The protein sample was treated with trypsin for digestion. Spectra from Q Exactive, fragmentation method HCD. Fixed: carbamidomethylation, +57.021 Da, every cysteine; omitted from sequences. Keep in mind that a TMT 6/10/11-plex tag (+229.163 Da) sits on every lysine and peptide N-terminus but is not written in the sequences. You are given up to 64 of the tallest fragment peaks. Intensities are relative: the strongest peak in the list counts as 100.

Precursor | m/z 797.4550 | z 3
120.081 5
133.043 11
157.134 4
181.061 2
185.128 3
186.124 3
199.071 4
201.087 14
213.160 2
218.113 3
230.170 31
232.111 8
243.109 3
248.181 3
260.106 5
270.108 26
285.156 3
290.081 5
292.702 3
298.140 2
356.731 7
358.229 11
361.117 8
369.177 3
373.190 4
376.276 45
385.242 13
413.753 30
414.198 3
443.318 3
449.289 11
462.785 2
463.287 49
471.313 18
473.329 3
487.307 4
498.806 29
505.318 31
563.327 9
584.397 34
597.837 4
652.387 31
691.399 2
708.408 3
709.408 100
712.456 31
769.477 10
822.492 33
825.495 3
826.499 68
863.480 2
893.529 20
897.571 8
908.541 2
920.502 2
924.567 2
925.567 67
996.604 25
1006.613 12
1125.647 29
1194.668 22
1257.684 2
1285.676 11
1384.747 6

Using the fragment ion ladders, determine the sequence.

The precursor is at m/z 797.4550, its charge is 3+, and its neutral mass is 2389.343 Da.

In the y series, reading runs from the C-terminus and begins at water plus a proton (19.018):
y1 376.276: +357.258 = K(+229.16)
y2 505.318: +129.042 = E
y3 652.387: +147.069 = F
y4 709.408: +57.021 = G
y5 822.492: +113.084 = L/I
y6 893.529: +71.037 = A
y7 1006.613: +113.084 = L/I
End of the y ladder to MH+: 1383.74 = a stretch of undetermined residues

With a proton (1.007) as the starting point, the b ladder from the N-terminus reads:
b1 358.229: +357.222 = Q with the terminal +229.16
b2 471.313: +113.084 = L/I
b3 584.397: +113.084 = L/I
b4 712.456: +128.059 = Q
b5 769.477: +57.021 = G
b6 826.499: +57.022 = G
b7 925.567: +99.068 = V
b8 996.604: +71.037 = A
b9 1125.647: +129.043 = E
b10 1285.676: +160.029 = C(+57.02)
b11 1384.747: +99.071 = V

Assigned peptide QLIQGGVAECVLALGFEK, theoretical mass 2389.344 Da. Note that the steps do not separate L from I.

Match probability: 0.99
Peak labels: 120.081 immonium F | 133.043 immonium C(cam) | 157.134 int. LA-CO | 185.128 int. LA | 201.087 int. AE | 213.160 int. VL | 230.170 intact tag | 232.111 int. CV-CO | 243.109 int. QGG | 260.106 int. CV | 285.156 int. GGVA | 290.081 int. EC | 358.229 b1 | 361.117 int. AEC | 373.190 int. CVL | 376.276 y1 | 443.318 a2 | 471.313 b2 | 487.307 y2-H2O | 505.318 y2 | 584.397 b3 | 652.387 y3 | 691.399 y4-H2O | 709.408 y4 | 712.456 b4 | 769.477 b5 | 822.492 y5 | 826.499 b6 | 893.529 y6 | 897.571 a7 | 908.541 b7-NH3 | 925.567 b7 | 996.604 b8 | 1006.613 y7 | 1125.647 b9 | 1257.684 a10 | 1285.676 b10 | 1384.747 b11